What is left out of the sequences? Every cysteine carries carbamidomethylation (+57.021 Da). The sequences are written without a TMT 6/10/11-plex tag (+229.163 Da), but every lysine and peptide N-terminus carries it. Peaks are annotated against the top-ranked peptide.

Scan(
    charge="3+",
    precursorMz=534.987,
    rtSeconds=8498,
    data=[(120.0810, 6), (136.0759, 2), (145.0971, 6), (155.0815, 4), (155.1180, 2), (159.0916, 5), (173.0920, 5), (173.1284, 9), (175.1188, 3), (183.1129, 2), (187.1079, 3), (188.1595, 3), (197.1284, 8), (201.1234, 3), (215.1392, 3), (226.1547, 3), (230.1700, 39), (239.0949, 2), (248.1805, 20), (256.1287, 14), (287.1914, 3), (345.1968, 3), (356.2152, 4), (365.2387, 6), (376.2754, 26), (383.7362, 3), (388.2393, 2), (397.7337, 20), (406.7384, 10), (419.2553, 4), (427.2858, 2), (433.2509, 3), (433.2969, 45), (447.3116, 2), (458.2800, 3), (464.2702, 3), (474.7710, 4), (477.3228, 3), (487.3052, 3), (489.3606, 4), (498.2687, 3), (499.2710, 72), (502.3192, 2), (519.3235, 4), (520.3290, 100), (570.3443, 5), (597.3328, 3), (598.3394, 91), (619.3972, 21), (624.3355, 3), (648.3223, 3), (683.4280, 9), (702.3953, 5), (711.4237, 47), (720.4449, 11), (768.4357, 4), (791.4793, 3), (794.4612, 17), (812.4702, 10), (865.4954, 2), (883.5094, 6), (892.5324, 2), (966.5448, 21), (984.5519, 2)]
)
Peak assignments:
376.2754 y1 +K
433.2969 y2 +G
520.3290 y3 +S
619.3972 y4 +V
720.4449 y5 +T
791.4793 y6 +A
892.5324 y7 +T
287.1914 b1 +G
499.2710 b3 +PD
598.3394 b4 +V
711.4237 b5 +L
812.4702 b6 +T
883.5094 b7 +A
984.5519 b8 +T
502.3192 y3-H2O
794.4612 b6-H2O
865.4954 b7-H2O
966.5448 b8-H2O
570.3443 a4
683.4280 a5
145.0971 int TA-CO
155.0815 int TA-H2O
173.0920 int TA
173.1284 int TV-CO
183.1129 int TV-H2O
187.1079 int VS
197.1284 int LT-H2O
201.1234 int TV
215.1392 int LT
230.1700 tag ion
Putative peptide: GPDVLTATVSGK
Confidence: 0.99
Modified residues: only the fixed ones
Elemental formula: C65[13C]8H125N15[15N]2O22
Monoisotopic mass: 1601.9394 Da
Share of listed intensity explained: 78%
Bonds covered: 10 of 11
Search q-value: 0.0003
Observed mass: 1601.939 Da

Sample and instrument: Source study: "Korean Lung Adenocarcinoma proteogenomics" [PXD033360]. organism=Homo sapiens. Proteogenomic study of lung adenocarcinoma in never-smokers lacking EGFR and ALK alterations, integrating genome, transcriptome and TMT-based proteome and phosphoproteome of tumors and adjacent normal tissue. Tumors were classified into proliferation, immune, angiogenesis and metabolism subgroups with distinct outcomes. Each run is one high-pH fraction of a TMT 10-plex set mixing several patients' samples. The sample: material: lung tissue; clinical group: never-smoker lung adenocarcinoma without EGFR or ALK alteration; extract: tryptic peptides, high-pH reversed-phase fraction, global proteome; fraction: 8. The protein sample was treated with trypsin for digestion. The spectra come from Q Exactive, and fragmentation was by HCD.